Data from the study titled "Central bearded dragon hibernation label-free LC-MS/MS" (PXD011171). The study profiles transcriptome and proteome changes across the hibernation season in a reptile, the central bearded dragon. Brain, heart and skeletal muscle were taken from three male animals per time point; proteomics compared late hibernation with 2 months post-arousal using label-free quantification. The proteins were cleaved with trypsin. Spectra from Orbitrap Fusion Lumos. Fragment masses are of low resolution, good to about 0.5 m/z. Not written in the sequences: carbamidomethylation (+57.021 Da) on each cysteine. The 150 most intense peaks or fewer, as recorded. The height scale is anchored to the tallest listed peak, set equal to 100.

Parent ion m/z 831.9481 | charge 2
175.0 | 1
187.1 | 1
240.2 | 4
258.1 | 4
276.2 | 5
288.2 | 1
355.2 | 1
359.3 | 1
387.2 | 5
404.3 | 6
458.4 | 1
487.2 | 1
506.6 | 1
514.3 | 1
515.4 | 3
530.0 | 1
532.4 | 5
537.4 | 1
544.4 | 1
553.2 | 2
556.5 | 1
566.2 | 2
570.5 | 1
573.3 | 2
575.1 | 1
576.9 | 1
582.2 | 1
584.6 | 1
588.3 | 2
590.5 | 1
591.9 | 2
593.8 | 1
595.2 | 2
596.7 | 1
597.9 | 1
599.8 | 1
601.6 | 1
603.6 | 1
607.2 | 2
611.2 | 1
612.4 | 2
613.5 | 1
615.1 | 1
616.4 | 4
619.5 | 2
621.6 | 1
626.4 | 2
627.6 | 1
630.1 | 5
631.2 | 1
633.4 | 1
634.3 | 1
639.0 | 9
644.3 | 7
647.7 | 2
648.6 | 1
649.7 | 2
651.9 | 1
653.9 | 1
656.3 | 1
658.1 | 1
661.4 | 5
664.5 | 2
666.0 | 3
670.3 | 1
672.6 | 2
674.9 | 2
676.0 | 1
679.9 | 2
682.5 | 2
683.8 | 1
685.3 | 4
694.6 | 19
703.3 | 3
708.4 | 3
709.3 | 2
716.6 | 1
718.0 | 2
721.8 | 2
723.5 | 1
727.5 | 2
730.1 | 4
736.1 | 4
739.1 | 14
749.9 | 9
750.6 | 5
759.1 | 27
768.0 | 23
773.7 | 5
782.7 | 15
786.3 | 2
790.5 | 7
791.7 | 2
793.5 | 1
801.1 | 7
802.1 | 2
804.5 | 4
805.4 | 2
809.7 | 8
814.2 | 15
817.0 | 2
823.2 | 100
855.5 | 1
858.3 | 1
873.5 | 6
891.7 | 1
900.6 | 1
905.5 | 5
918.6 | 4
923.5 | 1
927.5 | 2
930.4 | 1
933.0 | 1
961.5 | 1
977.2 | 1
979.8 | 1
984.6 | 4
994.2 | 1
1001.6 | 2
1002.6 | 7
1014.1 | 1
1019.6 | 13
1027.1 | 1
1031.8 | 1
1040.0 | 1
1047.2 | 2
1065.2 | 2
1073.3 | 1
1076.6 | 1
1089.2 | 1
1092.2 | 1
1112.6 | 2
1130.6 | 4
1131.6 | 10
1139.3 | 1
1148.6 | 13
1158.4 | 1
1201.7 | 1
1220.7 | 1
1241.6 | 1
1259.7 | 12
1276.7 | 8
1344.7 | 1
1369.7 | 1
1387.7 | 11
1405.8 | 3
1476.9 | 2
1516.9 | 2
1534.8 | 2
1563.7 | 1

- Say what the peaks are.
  {"790.5": "y6", "918.6": "y7", "1019.6": "y8", "1276.7": "y11", "639.0": "y11^2", "1405.8": "y12", "768.0": "y13^2", "258.1": "b2", "387.2": "b3", "644.3": "b6", "873.5": "b8", "532.4": "y4-NH3", "1002.6": "y8-NH3", "1259.7": "y11-NH3", "1387.7": "y12-H2O", "694.6": "y12-H2O^2", "1516.9": "y13-H2O", "759.1": "y13-H2O^2", "240.2": "b2-H2O", "626.4": "b6-H2O", "616.4": "a6", "823.2": "precursor-H2O^2", "627.6": "b6-H2O iso1", "791.7": "y6 iso1"}

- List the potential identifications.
    QEEVSATKIQRAFR (near certain)